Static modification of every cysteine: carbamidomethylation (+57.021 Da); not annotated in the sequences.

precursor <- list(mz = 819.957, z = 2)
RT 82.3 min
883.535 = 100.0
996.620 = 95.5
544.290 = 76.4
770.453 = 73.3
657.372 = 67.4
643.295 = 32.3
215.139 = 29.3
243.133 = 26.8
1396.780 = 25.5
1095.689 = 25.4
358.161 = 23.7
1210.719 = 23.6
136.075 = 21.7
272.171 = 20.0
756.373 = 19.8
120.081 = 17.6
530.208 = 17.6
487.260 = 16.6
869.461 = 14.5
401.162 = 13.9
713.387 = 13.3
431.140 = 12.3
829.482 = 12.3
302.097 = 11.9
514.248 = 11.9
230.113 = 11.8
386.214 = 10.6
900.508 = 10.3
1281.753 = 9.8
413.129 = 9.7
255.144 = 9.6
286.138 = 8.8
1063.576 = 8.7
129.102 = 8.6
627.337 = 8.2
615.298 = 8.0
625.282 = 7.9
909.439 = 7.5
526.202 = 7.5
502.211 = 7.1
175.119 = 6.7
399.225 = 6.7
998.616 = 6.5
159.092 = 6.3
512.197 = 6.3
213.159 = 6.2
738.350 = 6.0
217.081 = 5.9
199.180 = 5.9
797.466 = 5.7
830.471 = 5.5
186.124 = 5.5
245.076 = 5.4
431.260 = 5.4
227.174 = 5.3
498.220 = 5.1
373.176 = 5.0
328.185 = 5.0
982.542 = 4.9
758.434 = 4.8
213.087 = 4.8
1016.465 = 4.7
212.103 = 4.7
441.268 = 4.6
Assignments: 175.119 y1, 199.180 int(IL-CO), 212.103 int(NP), 213.159 int(VI), 215.139 a2, 217.081 int(ED-CO), 227.174 int(IL), 243.133 b2, 245.076 int(ED), 255.144 y2-NH3, 272.171 y2, 286.138 int(ADV), 302.097 int(DAD), 328.185 int(DVI), 358.161 b3, 386.214 y3, 399.225 int(ADVI), 431.140 int(EDAD), 441.268 int(DVIL), 487.260 y4, 544.290 y5, 615.298 a6, 625.282 b6-H2O, 643.295 b6, 657.372 y6, 756.373 b7, 770.453 y7, 869.461 b8, 883.535 y8, 982.542 b9, 996.620 y9, 1095.689 y10, 1210.719 y11, 1281.753 y12, 1396.780 y13
First choice: IEDADVILLIGTNPR
How sure: 99%
PTMs: none
Bonds covered: 13 of 14
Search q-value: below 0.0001
Measured neutral mass: 1637.899 Da
Residues whose order the peaks leave open: I1-E2

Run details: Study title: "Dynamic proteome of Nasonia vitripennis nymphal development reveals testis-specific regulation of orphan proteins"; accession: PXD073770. Source species: Nasonia vitripennis. Proteins were proteolysed with trypsin. MS instrument: Q Exactive HF.